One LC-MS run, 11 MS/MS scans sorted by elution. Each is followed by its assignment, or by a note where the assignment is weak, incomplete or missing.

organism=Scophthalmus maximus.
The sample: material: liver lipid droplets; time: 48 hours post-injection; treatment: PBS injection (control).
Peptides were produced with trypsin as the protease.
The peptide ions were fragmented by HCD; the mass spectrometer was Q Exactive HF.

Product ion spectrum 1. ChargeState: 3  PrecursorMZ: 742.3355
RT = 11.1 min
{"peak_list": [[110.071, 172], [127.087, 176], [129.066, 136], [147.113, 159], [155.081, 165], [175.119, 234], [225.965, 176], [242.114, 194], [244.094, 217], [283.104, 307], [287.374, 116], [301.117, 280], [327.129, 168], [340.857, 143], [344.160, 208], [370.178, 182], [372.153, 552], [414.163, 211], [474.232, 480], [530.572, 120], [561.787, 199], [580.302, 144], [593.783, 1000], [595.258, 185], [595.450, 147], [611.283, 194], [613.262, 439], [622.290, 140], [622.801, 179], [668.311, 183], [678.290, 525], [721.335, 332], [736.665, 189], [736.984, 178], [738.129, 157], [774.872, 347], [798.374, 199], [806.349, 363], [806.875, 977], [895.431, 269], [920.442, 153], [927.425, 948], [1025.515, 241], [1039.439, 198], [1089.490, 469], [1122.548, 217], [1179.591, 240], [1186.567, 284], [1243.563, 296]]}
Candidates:
#1 GDAGAP(+15.99)GAP(+15.99)GAQGPP(+15.99)GLQGM(+15.99)P(+15.99)GER: 0.40
Measured neutral mass: 2223.985 Da
Interpreted peaks: 175.119 (y1 +R) | 474.232 (y4 +P(+15.99)GE) | 678.290 (y6 +GM(+15.99)) | 806.349 (y7 +Q) | 1089.490 (y10 +P(+15.99)GL) | 1186.567 (y11 +P) | 593.783 (y11++) | 1243.563 (y12 +G) | 622.290 (y12++) | 806.875 (y16++) | 927.425 (y19++ +P(+15.99)GA) | 244.094 (b3 +GDA) | 301.117 (b4 +G) | 372.153 (b5 +A) | 613.262 (b8 +P(+15.99)GA) | 1039.439 (b13) | 344.160 (y3-NH3) | 774.872 (y16-CH4SO++) | 798.374 (y16-NH3++) | 895.431 (y19-CH4SO++) | 283.104 (b4-H2O) | 595.258 (b8-H2O) | 736.665 (precursor-NH3+++) | 127.087 (int. GP-CO) | 129.066 (int. AG) | 155.081 (int. GP) | 242.114 (int. GAP(+15.99))

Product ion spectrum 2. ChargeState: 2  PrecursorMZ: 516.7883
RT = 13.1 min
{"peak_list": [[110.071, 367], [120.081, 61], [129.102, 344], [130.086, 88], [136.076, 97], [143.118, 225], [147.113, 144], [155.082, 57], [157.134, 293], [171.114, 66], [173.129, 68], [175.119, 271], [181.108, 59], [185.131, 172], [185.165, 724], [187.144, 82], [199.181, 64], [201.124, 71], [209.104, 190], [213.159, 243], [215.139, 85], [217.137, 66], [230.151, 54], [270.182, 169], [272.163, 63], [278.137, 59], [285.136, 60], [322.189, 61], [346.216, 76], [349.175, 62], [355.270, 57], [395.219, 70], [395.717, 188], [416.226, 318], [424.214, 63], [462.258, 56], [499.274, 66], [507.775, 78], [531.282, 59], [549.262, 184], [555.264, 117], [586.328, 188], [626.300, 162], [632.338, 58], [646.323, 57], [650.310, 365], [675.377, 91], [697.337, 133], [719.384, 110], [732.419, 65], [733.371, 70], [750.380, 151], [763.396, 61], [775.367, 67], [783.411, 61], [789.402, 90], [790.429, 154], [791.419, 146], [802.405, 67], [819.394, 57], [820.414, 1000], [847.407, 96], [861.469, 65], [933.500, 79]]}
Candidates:
#1 VIGLTGGSGSGK: 0.99
Mods: none
Error: +0.9 ppm
Measured neutral mass: 1031.562 Da
Peptide ends: one end was not made by the enzyme
Interpreted peaks: 147.113 (y1 +K) | 549.262 (y7) | 650.310 (y8 +T) | 763.396 (y9 +L) | 820.414 (y10 +G) | 933.500 (y11 +I) | 213.159 (b2 +VI) | 270.182 (b3 +G) | 129.102 (y1-H2O) | 130.086 (y1-NH3) | 802.405 (y10-H2O) | 185.165 (a2)

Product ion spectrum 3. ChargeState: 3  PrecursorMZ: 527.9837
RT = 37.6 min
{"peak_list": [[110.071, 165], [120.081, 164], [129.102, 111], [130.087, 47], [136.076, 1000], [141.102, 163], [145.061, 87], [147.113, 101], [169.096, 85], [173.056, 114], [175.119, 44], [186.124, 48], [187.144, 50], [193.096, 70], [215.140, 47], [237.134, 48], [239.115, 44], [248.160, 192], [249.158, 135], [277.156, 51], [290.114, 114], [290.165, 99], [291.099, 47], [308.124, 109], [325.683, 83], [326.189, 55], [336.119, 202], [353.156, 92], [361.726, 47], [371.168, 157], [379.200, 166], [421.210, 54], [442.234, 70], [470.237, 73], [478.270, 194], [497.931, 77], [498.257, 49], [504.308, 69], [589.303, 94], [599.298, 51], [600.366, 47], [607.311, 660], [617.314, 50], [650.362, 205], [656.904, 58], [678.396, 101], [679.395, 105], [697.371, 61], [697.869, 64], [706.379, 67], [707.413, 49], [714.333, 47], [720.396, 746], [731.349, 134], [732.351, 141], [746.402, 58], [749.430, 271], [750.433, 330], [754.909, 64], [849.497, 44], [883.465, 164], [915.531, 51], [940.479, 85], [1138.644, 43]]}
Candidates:
#1 APTIVGKPTNKPVLF: 0.55
Measured neutral mass: 1580.929 Da
Interpreted peaks: 915.531 (y8) | 600.366 (y11++ +VGK) | 656.904 (y12++ +I) | 707.413 (y13++ +T) | 504.308 (y14+++ +P) | 169.096 (b2 +AP) | 141.102 (a2) | 120.081 (imm. F)

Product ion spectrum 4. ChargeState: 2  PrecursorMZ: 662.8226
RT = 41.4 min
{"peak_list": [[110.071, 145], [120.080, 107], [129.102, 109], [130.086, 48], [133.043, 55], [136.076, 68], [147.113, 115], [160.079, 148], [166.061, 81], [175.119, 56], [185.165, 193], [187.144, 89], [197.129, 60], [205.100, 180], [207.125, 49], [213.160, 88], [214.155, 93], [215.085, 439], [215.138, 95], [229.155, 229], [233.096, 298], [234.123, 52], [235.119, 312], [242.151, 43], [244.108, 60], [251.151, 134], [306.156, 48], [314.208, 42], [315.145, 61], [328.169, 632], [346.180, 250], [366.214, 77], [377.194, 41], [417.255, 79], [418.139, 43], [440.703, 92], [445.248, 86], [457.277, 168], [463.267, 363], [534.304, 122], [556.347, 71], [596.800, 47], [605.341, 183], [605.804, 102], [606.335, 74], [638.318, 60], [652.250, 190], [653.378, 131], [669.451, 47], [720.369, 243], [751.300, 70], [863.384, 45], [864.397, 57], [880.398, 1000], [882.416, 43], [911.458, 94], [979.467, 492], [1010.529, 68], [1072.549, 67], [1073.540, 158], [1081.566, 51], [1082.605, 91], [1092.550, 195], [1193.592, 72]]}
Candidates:
#1 MTLVC(+57.02)DAAPHPL: 0.99
Mods: carbamidomethylation on C5
Error: -0.7 ppm
Taxon: Scophthalmus maximus
Measured neutral mass: 1323.631 Da
Peptide ends: one end was not made by the enzyme
Interpreted peaks: 229.155 (y2 +PL) | 366.214 (y3 +H) | 463.267 (y4 +P) | 534.304 (y5 +A) | 605.341 (y6 +A) | 720.369 (y7 +D) | 880.398 (y8 +C(+57.02)) | 440.703 (y8++) | 979.467 (y9 +V) | 1092.550 (y10 +L) | 1193.592 (y11 +T) | 233.096 (b2 +MT) | 346.180 (b3 +L) | 445.248 (b4 +V) | 215.085 (b2-H2O) | 328.169 (b3-H2O) | 205.100 (a2) | 417.255 (a4) | 185.165 (int. LV-CO) | 187.144 (int. TL-CO) | 197.129 (int. TL-H2O) | 207.125 (int. PH-CO) | 213.160 (int. LV) | 215.138 (int. TL) | 235.119 (int. PH) | 306.156 (int. APH) | 314.208 (int. TLV) | 377.194 (int. AAPH) | 418.139 (int. C(+57.02)DAA) | 110.071 (imm. H) | 133.043 (imm. C(cam))

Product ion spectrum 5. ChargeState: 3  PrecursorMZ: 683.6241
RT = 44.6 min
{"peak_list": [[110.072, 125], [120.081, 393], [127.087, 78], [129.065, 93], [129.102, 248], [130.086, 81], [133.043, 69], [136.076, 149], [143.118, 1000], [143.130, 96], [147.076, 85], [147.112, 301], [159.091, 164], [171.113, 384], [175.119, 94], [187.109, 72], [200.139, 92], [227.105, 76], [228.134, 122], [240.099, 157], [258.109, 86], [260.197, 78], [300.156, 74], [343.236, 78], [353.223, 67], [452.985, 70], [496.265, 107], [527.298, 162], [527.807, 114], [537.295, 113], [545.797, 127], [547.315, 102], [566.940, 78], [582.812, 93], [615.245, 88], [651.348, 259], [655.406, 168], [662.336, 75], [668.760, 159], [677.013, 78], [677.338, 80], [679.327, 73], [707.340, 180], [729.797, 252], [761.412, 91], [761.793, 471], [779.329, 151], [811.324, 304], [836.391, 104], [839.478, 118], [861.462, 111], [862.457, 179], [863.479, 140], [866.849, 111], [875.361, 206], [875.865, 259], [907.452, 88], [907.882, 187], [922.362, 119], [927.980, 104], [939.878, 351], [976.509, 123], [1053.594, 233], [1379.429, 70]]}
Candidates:
#1 GLEQVWM(+15.99)DDTEC(+57.02)TGLEK with a sodium ion in place of a proton (+21.982 Da); the site is not settled: 0.90
Measured neutral mass: 2047.850 Da
Interpreted peaks: 147.112 (y1 +K) | 547.315 (y5) | 707.340 (y6 +C(+57.02)) | 836.391 (y7 +E) | 668.760 (y11++) | 761.793 (y12++ +W) | 811.324 (y13++ +V) | 875.361 (y14++ +Q) | 939.878 (y15++ +E) | 171.113 (b2 +GL) | 300.156 (b3 +E) | 129.102 (y1-H2O) | 130.086 (y1-NH3) | 729.797 (y12-CH4SO++) | 779.329 (y13-CH4SO++) | 866.849 (y14-NH3++) | 907.882 (y15-CH4SO++) | 143.118 (a2) | 133.043 (imm. C(cam)) | 159.091 (imm. W) | 875.865 (y14++ 13C)

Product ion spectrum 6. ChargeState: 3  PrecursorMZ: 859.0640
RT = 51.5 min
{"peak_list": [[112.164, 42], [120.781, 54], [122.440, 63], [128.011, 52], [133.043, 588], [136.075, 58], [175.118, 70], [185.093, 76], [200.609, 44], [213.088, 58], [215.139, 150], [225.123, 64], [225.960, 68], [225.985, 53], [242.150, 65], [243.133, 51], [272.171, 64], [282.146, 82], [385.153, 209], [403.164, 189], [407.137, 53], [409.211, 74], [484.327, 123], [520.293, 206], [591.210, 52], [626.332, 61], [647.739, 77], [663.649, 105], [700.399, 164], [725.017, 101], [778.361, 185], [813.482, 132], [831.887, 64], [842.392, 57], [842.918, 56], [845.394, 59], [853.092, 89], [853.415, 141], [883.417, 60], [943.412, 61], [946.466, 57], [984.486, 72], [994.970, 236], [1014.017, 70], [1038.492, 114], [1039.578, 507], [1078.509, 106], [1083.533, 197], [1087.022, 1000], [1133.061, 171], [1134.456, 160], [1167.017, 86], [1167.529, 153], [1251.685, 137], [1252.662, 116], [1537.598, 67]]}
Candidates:
#1 ELC(+57.02)PSPQTTQC(+57.02)PDPEITDIVPR, carrying a sodium ion in place of a proton (+21.982 Da) at an undetermined site: 0.90
Measured neutral mass: 2574.170 Da
Interpreted peaks: 175.118 (y1 +R) | 272.171 (y2 +P) | 484.327 (y4 +IV) | 700.399 (y6 +TD) | 813.482 (y7 +I) | 1039.578 (y9 +PE) | 520.293 (y9++) | 831.887 (y14++) | 994.970 (y17++ +PQT) | 1038.492 (y18++ +S) | 1087.022 (y19++ +P) | 1167.017 (y20++ +C(+57.02)) | 243.133 (b2 +EL) | 403.164 (b3 +C(+57.02)) | 1078.509 (y19-NH3++) | 225.123 (b2-H2O) | 385.153 (b3-H2O) | 215.139 (a2) | 185.093 (int. PS) | 282.146 (int. PSP) | 133.043 (imm. C(cam)) | 1167.529 (y20++ 13C)

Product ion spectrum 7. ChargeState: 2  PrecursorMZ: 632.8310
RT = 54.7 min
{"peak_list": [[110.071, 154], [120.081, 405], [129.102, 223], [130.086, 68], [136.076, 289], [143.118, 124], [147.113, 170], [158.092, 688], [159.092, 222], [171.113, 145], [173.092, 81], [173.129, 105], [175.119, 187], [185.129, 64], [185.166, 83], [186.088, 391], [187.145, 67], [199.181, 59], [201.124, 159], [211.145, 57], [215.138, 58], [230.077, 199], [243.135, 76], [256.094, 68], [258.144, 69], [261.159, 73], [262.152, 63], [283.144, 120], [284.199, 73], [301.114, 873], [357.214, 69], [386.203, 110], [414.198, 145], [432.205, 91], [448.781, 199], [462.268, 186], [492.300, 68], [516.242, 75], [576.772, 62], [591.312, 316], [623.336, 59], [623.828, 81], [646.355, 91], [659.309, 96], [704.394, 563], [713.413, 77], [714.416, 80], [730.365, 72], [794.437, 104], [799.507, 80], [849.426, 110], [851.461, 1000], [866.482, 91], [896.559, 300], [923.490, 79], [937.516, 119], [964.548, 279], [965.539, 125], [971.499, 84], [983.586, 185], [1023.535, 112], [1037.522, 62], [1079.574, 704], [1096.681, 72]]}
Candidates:
#1 (+57.02)-GADIFLESLSR: 0.70
Measured neutral mass: 1263.647 Da
Interpreted peaks: 175.119 (y1 +R) | 262.152 (y2 +S) | 462.268 (y4 +SL) | 591.312 (y5 +E) | 704.394 (y6 +L) | 851.461 (y7 +F) | 964.548 (y8 +I) | 1079.574 (y9 +D) | 186.088 (b2 +(+57.02)-GA) | 301.114 (b3 +D) | 414.198 (b4 +I) | 158.092 (a2) | 386.203 (a4) | 623.828 (precursor-H2O++) | 173.129 (int. SL-CO) | 201.124 (int. SL) | 215.138 (int. LE-CO) | 243.135 (int. LE) | 261.159 (int. IF) | 120.081 (imm. F)

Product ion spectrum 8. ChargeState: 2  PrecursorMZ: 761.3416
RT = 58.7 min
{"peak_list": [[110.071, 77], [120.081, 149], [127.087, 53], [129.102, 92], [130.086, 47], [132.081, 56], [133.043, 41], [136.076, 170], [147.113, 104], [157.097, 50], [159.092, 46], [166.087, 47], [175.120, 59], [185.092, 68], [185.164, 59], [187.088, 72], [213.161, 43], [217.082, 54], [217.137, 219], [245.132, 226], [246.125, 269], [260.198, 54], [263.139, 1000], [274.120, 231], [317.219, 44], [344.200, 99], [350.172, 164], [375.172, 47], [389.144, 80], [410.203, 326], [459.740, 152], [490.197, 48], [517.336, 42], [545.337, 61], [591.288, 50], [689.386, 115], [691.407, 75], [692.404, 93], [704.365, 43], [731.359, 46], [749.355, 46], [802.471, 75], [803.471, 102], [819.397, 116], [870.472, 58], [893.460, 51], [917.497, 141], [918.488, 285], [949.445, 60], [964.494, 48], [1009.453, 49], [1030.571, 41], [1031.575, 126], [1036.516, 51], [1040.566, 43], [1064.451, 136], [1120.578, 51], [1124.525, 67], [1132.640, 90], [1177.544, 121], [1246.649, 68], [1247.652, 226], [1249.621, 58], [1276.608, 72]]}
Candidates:
#1 C(+57.02)LTQSGFTGGYSPF: 0.75
Measured neutral mass: 1520.669 Da
Interpreted peaks: 166.087 (y1 +F) | 263.139 (y2 +P) | 350.172 (y3 +S) | 274.120 (b2 +C(+57.02)L) | 375.172 (b3 +T) | 1009.453 (b10) | 133.043 (a1) | 246.125 (a2) | 120.081 (imm. F) | 136.076 (imm. Y)

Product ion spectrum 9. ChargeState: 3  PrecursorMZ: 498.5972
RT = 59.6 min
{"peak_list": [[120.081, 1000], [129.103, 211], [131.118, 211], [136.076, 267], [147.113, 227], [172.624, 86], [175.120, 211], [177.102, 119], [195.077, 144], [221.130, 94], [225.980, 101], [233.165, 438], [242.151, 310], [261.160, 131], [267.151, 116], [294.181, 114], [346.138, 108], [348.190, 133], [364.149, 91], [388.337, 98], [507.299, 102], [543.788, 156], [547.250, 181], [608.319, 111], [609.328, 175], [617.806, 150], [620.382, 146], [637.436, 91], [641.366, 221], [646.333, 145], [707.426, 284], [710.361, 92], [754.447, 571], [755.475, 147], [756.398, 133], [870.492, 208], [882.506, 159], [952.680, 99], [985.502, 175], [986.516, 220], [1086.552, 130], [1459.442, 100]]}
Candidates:
#1 LFFTDYSLFK(+57.02)R: 0.75
Measured neutral mass: 1492.770 Da
Interpreted peaks: 175.120 (y1 +R) | 507.299 (y3 +FK(+57.02)) | 620.382 (y4 +L) | 707.426 (y5 +S) | 870.492 (y6 +Y) | 985.502 (y7 +D) | 1086.552 (y8 +T) | 543.788 (y8++) | 261.160 (b2 +LF) | 608.319 (y9-H2O++) | 233.165 (a2) | 346.138 (int. FTD-H2O) | 348.190 (int. SLF) | 364.149 (int. FTD) | 120.081 (imm. F) | 136.076 (imm. Y)

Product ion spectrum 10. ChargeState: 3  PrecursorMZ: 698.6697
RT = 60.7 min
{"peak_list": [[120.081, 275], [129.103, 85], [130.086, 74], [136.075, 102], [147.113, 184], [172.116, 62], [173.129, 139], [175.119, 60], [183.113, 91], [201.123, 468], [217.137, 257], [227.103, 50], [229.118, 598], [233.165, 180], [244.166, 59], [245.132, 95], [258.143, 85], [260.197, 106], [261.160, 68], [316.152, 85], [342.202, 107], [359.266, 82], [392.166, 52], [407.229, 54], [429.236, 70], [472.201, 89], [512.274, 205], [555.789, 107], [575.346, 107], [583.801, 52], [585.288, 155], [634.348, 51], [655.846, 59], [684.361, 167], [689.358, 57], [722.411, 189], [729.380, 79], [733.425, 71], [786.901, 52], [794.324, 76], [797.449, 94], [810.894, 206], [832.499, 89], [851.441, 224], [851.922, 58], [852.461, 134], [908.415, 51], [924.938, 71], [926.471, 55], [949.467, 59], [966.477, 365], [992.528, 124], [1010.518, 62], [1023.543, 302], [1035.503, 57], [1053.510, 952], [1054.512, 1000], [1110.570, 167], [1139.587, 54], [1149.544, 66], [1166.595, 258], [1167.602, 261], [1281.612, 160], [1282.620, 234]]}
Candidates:
#1 MLM(+15.99)EDFSLSPEIVLHC(+57.02)R as its M+1 isotope: 0.99
Mods: oxidation on M3 and carbamidomethylation on C16
Measured neutral mass: 2092.987 Da (M+1 peak)
Interpreted peaks: 175.119 (y1 +R) | 472.201 (y3 +HC(+57.02)) | 585.288 (y4 +L) | 684.361 (y5 +V) | 797.449 (y6 +I) | 926.471 (y7 +E) | 1023.543 (y8 +P) | 512.274 (y8++) | 1110.570 (y9 +S) | 555.789 (y9++) | 655.846 (y11++ +SL) | 729.380 (y12++ +F) | 786.901 (y13++ +D) | 924.938 (y15++ +M(+15.99)E) | 245.132 (b2 +ML) | 392.166 (b3 +M(+15.99)) | 217.137 (a2) | 342.202 (int. EIV) | 120.081 (imm. F)

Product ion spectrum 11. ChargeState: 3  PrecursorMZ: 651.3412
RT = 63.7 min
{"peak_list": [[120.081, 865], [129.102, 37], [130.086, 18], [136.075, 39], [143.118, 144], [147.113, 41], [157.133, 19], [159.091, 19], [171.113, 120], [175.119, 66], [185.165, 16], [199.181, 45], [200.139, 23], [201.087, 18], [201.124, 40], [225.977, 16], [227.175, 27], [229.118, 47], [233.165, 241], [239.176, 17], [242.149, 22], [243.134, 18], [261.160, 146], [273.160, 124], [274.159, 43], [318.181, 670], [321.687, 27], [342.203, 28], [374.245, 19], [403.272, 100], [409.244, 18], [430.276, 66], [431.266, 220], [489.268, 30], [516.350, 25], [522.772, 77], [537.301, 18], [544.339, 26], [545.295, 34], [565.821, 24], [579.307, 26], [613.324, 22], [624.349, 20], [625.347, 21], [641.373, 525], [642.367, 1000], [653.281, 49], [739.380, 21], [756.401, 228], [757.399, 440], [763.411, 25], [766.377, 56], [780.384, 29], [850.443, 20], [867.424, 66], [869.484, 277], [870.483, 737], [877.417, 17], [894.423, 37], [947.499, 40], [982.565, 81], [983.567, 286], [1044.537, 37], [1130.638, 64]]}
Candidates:
#1 EAVLEALASTVSSNPTAYK as its M+1 isotope: 0.45
Measured neutral mass: 1951.002 Da (M+1 peak)
Interpreted peaks: 147.113 (y1 +K) | 579.307 (y5) | 780.384 (y7 +SN) | 867.424 (y8 +S) | 201.087 (b2 +EA) | 613.324 (b6) | 129.102 (y1-H2O) | 130.086 (y1-NH3) | 136.075 (imm. Y)